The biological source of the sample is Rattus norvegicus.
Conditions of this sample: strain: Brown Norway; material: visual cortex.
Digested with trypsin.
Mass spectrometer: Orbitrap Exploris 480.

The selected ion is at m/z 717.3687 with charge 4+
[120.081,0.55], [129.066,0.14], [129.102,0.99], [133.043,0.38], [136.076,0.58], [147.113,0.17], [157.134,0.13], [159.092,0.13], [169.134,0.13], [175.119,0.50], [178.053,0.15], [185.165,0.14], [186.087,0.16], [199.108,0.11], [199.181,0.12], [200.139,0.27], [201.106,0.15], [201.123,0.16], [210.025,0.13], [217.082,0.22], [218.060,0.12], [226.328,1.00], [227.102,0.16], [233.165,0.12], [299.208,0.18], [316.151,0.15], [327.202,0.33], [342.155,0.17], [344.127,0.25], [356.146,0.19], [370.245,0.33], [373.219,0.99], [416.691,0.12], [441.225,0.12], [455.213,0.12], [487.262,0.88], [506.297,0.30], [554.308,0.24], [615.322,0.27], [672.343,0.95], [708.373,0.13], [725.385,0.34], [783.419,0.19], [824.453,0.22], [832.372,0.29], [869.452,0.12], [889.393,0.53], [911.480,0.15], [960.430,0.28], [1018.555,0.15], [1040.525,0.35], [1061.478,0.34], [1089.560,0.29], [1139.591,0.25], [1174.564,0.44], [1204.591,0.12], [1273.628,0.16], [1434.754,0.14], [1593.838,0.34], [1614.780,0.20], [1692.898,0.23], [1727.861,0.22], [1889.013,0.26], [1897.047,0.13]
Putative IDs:
1. AKVAPEEVSEVIFGHVLTAGC(+57.02)GQNPTR (0.99)
Matched intensity: 64%
Bonds covered: 20 of 26
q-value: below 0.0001
Annotated peaks: 120.081 = imm. F, 129.066 = internal-AG, 133.043 = imm. C(cam), 175.119 = y1, 186.087 = internal-GQ, 199.108 = internal-PT, 200.139 = b2, 217.082 = internal-SE, 218.060 = internal-GC(+57.02), 227.102 = internal-PE, 299.208 = b3, 316.151 = internal-EVS, 342.155 = internal-FGH, 356.146 = internal-PEE, 370.245 = b4, 373.219 = y3, 416.691 = y7++, 441.225 = internal-FGHV, 455.213 = internal-PEEV, 487.262 = y4, 615.322 = y5, 672.343 = y6, 725.385 = b7, 824.453 = b8, 832.372 = y7, 889.393 = y8, 911.480 = b9, 960.430 = y9, 1040.525 = b10, 1061.478 = y10, 1139.591 = b11, 1174.564 = y11, 1273.628 = y12, 1593.838 = b15, 1614.780 = y15, 1692.898 = b16, 1727.861 = y16, 1889.013 = b18-H2O